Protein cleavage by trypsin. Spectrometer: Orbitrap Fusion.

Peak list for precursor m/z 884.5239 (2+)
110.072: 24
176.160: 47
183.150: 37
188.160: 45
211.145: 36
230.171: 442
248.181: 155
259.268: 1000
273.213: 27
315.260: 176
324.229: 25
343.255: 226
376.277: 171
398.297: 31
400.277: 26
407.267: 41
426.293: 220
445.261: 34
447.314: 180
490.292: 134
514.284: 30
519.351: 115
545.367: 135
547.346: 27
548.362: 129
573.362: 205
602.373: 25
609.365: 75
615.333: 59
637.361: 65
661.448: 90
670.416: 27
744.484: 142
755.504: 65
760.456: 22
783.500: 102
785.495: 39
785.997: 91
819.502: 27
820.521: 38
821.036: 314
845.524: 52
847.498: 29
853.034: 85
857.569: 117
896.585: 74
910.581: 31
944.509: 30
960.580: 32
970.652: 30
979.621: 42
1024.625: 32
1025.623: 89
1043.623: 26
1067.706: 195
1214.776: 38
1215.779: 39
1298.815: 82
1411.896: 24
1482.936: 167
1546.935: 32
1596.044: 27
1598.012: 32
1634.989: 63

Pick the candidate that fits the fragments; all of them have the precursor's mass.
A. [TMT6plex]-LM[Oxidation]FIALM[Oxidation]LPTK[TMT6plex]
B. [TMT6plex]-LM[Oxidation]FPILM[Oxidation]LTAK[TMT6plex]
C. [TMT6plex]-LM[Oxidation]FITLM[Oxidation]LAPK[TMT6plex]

B fits best.

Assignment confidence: fairly confident
Fragment annotation:
intact tag 230.17
a1 315.26
internal-PIL 324.23
b1 343.26
y1 376.28
b2-CH4SO 426.29
y2 447.31
b2 490.29
y3 548.36
b3-CH4SO 573.36
a3 609.37
b3 637.36
y4 661.45
b4-CH4SO 670.42
y5-CH4SO 744.48
b5-CH4SO 783.50
a5 819.50
b5 847.50
y6-CH4SO 857.57
b6-CH4SO 896.59
b6 960.58
y7-CH4SO 970.65
b7-CH4SO 1043.62
y8-CH4SO 1067.71
y9-CH4SO 1214.78
y9-CH4SO iso1 1215.78